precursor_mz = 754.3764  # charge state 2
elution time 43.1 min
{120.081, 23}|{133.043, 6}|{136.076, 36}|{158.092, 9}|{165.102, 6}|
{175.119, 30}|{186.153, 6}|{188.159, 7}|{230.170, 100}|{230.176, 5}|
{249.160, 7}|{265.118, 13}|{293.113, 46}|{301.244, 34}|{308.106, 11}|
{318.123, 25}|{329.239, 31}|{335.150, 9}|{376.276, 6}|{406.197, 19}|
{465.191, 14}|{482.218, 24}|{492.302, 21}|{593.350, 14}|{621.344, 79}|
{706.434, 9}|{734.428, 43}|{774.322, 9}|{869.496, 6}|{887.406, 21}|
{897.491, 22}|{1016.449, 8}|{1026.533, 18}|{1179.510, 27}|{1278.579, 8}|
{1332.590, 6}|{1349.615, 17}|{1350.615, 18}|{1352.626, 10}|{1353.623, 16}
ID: [TMT6plex]-VYEIYEFC[Carbamidomethyl]R
Estimated confidence: 99%
Modified residues: a TMT 6/10/11-plex tag on the N-terminus and carbamidomethylation on C8; Chemical formula: C67[13C]4H103N14[15N]O19S; Calculated monoisotopic mass: 1506.7380 Da; Precursor mass error: +0.2 ppm; Bond coverage: 8 of 8; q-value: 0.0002; Precursor neutral mass: 1506.738 Da
Marked peaks: 175.12 [y1] | 335.15 [y2] | 482.22 [y3] | 774.32 [y5] | 887.41 [y6] | 1016.45 [y7] | 1179.51 [y8] | 329.24 [b1] | 492.30 [b2] | 621.34 [b3] | 734.43 [b4] | 897.49 [b5] | 1026.53 [b6] | 158.09 [y1-NH3] | 318.12 [y2-NH3] | 465.19 [y3-NH3] | 301.24 [a1] | 593.35 [a3] | 706.43 [a4] | 869.50 [a5] | 265.12 [internal YE-CO] | 293.11 [internal YE] | 308.11 [internal FC[Carbamidomethyl]] | 406.20 [internal YEI] | 120.08 [imm(F)] | 133.04 [imm(C(cam))] | 136.08 [imm(Y)] | 230.17 [tag ion]

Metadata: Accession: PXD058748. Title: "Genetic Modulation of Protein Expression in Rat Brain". The sample is from Rattus norvegicus. Conditions of this sample: material: whole brain. Proteolysis: trypsin. The spectra come from Orbitrap Fusion, and fragmentation was by HCD.